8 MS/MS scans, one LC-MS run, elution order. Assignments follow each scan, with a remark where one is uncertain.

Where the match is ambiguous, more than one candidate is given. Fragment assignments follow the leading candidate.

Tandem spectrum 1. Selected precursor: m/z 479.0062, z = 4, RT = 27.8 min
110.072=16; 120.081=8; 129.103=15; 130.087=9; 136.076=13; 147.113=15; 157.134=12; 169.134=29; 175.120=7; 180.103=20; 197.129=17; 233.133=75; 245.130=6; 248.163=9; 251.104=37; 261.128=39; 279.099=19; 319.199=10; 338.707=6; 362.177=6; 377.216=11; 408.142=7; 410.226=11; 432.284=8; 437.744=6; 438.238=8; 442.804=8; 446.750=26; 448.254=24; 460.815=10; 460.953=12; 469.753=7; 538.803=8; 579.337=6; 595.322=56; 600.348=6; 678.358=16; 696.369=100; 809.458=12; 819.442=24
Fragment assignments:
- y(1)+, 147.11
- y(2)+, 248.16
- y(3)+, 319.20
- y(4)+, 432.28
- y(6)++, 338.71
- b(2)+, 261.13
- y(1)-H2O+, 129.10
- y(1)-NH3+, 130.09
- b(2)-CH4SO+, 197.13
- a(2)+, 233.13
- immonium H, 110.07
- immonium F, 120.08
Candidate sequences:
- IM[+15.9949]LANHPDKGGSPFLATK, fairly high, 90%

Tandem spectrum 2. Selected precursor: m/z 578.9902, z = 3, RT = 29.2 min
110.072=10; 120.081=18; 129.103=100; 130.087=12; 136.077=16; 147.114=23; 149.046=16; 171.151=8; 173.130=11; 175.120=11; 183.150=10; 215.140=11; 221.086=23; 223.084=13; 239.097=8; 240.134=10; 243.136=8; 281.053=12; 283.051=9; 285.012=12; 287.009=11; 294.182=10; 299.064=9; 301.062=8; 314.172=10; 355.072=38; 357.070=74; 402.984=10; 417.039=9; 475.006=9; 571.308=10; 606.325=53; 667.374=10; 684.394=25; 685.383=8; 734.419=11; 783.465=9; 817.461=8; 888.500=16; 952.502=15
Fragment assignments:
- y(1)+, 147.11
- y(2)+, 294.18
- y(5)+, 606.33
- y(6)+, 734.42
- y(8)+, 952.50
- b(5)+, 571.31
- b(6)+, 684.39
- b(7)+, 783.47
- y(1)-H2O+, 129.10
- y(1)-NH3+, 130.09
- y(7)-CH4SO+, 817.46
- y(8)-CH4SO+, 888.50
- b(2)-H2O+, 240.13
- b(6)-NH3+, 667.37
- int LEA, 314.17
- immonium F, 120.08
Candidate sequences:
- KELEALVAM[+15.9949]KPSQFK, high, 99%

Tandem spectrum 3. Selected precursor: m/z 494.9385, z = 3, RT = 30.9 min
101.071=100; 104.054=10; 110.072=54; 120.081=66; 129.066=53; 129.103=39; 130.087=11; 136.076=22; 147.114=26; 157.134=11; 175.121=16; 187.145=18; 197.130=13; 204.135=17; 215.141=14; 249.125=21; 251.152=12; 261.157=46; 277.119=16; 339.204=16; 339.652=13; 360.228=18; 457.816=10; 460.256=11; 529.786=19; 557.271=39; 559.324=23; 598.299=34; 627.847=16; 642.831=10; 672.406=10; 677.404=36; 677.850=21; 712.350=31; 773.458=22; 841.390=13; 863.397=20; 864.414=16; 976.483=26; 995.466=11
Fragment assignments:
- y(1)+, 147.11
- y(10)++, 557.27
- y(12)++, 677.85
- b(2)++, 129.10
- y(1)-NH3+, 130.09
- immonium Q, 101.07
- immonium F, 120.08
- immonium Y, 136.08
Candidate sequences:
- KKIYDQFGADAVK, medium, 65%
- LDPVIGRDEEIAR, very low, 10%
More than one sequence is compatible with the scan.

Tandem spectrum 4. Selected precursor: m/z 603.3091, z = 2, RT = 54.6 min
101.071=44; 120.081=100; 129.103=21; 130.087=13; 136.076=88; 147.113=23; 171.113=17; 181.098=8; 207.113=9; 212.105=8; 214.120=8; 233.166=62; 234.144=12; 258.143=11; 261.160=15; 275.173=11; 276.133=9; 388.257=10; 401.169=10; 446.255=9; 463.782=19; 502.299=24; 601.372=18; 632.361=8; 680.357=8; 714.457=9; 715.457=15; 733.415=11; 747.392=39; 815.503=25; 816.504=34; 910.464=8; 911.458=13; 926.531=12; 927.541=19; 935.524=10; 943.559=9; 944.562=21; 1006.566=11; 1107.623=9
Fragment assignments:
- y(1)+, 147.11
- y(2)+, 234.14
- y(7)+, 747.39
- y(8)+, 910.46
- y(1)-H2O+, 129.10
- y(1)-NH3+, 130.09
- b(2)-H2O+, 207.11
- int GEDV, 401.17
- immonium Q, 101.07
- immonium Y, 136.08
Candidate sequences:
- [-17.0265]-QLAYGEDVISK, fairly high, 90%

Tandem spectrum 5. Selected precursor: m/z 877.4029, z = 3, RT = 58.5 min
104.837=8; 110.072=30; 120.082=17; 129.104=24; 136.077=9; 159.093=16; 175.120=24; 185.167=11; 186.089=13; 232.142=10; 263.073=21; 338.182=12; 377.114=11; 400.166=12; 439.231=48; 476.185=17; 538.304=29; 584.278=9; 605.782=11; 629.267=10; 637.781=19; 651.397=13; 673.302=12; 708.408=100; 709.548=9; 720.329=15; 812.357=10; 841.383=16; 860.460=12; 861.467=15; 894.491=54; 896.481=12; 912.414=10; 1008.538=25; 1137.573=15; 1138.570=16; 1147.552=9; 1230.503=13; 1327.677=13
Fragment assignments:
- y(1)+, 175.12
- y(2)+, 338.18
- y(3)+, 439.23
- y(4)+, 538.30
- y(5)+, 651.40
- y(6)+, 708.41
- y(7)+, 894.49
- y(8)+, 1008.54
- y(9)+, 1137.57
- b(2)+, 263.07
- immonium H, 110.07
- immonium F, 120.08
- immonium Y, 136.08
- immonium W, 159.09
- y(9)+ isotope, 1138.57
Candidate sequences:
- M[+15.9949]DMVAVHEFSAGAMENWGLVTYR, medium, 65%
- MDM[+15.9949]VAVHEFSAGAMENWGLVTYR, very low, 15%
- MDMVAVHEFSAGAM[+15.9949]ENWGLVTYR, very low, 10%
The doubt is over which residue is modified.

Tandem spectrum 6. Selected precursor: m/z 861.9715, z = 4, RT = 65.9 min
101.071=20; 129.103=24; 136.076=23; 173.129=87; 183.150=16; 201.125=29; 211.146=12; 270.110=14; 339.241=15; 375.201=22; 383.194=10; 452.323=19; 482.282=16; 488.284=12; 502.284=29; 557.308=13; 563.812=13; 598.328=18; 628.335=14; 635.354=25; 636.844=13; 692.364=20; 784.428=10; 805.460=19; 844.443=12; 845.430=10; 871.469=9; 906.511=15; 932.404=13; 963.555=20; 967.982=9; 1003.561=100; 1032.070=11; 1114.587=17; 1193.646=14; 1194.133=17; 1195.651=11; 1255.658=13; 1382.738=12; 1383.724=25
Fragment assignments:
- y(8)+, 871.47
- y(12)+, 1195.65
- y(12)++, 598.33
- y(16)++, 784.43
- y(21)++, 1032.07
- b(12)+, 1382.74
- immonium Q, 101.07
Candidate sequences:
- ILQHISTM[+15.9949]ISLEPGDIILTGTPAGVGELKPGDR, low, 60%

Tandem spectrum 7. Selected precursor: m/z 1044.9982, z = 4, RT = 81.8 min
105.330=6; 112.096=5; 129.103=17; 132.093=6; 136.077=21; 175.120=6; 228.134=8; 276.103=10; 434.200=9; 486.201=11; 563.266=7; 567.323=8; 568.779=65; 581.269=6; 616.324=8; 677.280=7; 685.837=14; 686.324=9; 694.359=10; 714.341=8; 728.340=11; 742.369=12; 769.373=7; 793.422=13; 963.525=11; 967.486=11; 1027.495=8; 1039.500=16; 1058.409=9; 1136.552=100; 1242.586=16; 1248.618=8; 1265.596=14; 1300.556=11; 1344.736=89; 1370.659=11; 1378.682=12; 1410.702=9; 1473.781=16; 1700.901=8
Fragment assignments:
- y(6)+, 714.34
- y(9)+, 1039.50
- y(10)+, 1136.55
- y(10)++, 568.78
- y(11)+, 1265.60
- y(12)+, 1378.68
- b(12)+, 1242.59
- b(13)+, 1370.66
- b(13)++, 685.84
- b(14)++, 742.37
- y(1)-H2O+, 129.10
- b(11)-H2O++, 563.27
- b(18)-H2O++, 967.49
- int VQ, 228.13
- int PESSFE, 677.28
- immonium Y, 136.08
Candidate sequences:
- KAPEDIEGSDTVQIELPESSFESYM[+15.9949]LEPPDLSYETSK, low, 60%

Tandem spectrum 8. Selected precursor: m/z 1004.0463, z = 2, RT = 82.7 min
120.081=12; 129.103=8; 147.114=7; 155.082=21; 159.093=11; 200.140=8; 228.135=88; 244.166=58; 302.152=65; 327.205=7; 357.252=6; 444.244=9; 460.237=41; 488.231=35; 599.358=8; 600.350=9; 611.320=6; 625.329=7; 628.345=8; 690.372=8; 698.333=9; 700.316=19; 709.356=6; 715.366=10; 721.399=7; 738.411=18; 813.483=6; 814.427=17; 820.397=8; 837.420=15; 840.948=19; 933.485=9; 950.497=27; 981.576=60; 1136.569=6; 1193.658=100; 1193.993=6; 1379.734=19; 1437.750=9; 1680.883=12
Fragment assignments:
- y(1)+, 147.11
- y(2)+, 244.17
- y(3)+, 357.25
- y(5)+, 599.36
- y(7)+, 813.48
- y(9)+, 981.58
- y(11)+, 1193.66
- y(12)+, 1379.73
- y(12)++, 690.37
- y(15)+, 1680.88
- y(15)++, 840.95
- b(2)+, 228.14
- b(3)+, 327.21
- b(6)+, 628.35
- b(7)+, 814.43
- y(1)-H2O+, 129.10
- b(6)-NH3+, 611.32
- a(2)+, 200.14
- a(6)+, 600.35
- int PG, 155.08
- int PGF, 302.15
- int PGFW, 488.23
- int PATLNQ, 625.33
- int PGFWPD, 700.32
- immonium F, 120.08
- immonium W, 159.09
Candidate sequences:
- LNVPGFWPDPATLNQIPK, high, 99%

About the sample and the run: Source organism: Saccharomyces cerevisiae. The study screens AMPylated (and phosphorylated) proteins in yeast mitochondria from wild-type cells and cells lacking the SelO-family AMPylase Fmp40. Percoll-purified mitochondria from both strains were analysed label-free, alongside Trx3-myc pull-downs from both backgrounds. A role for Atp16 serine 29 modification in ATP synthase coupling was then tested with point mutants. Enzyme used for proteolysis: trypsin. Spectra were acquired by HCD fragmentation.